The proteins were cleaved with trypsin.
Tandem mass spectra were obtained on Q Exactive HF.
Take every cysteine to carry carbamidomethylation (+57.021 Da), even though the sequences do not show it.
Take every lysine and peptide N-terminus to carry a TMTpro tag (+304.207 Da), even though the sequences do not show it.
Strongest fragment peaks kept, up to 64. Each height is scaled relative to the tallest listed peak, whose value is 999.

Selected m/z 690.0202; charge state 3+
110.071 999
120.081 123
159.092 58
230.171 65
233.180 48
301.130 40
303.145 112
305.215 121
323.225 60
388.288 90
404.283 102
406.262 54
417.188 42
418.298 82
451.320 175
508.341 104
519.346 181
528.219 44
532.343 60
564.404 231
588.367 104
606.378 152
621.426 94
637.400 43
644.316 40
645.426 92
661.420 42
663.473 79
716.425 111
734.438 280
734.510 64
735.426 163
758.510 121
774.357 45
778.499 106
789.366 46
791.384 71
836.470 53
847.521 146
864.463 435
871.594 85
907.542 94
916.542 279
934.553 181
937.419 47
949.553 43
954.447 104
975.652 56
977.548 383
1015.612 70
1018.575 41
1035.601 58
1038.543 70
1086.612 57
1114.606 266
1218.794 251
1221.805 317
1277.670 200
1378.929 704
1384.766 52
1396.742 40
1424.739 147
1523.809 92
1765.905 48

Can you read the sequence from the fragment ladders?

The precursor sits at m/z 690.0202 with charge 3+, so the neutral mass is 2067.039 Da.

The y series goes from the C-terminus, and its starting value is water plus a proton (19.018):
y2 303.145: +284.127 = a mass that would fit F + H
y3 417.188: +114.043 = N
y5 644.316: +227.128 = a mass that would fit A + R, or L/I + N, or Q + V
y6 791.384: +147.068 = F
y7 954.447: +163.063 = Y
What is left from the last y ion to MH+: 1113.60 = unidentified residues

Stepping through the b ions from the N-terminus, beginning from a proton (1.007):
b1 418.298: +417.291 = L/I with the terminal +304.21
b2 519.346: +101.048 = T
b3 606.378: +87.032 = S
b4 735.426: +129.048 = E
b5 864.463: +129.037 = E
b6 977.548: +113.085 = L/I
b7 1114.606: +137.058 = H
b8 1277.670: +163.064 = Y
b9 1424.739: +147.069 = F
b10 1523.809: +99.070 = V
b12 1765.905: +242.096 = a mass that would fit N + Q
MH+ less water exceeds the last b ion by 284.13, corresponding to a mass that would fit F + H

Given the precursor mass, the b ion at 1523.809 and the y ion at 417.188 break bonds that are 128.06 apart: Q

Partial sequence: LTSEELHYFVQN<284.127>. L stands for leucine or isoleucine, which have the same mass.

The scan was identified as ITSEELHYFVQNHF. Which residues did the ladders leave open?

284.127: HF, 284.127 by calculation
Whole peptide: calculated 2067.039 Da, measured 2067.039.

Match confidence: 99%
Peaks accounted for:
- H immonium, 110.071
- F immonium, 120.081
- internal HY, 301.130
- y2, 303.145
- cleaved tag, 305.215
- y3, 417.188
- b1, 418.298
- b2, 519.346
- y4-NH3, 528.219
- b3-H2O, 588.367
- b3, 606.378
- y5, 644.316
- b4, 735.426
- y6-NH3, 774.357
- y6, 791.384
- a5, 836.470
- b5, 864.463
- y7-NH3, 937.419
- a6, 949.553
- y7, 954.447
- b6, 977.548
- a7, 1086.612
- b7, 1114.606
- b8, 1277.670
- a9, 1396.742
- b9, 1424.739
- b10, 1523.809
- b12, 1765.905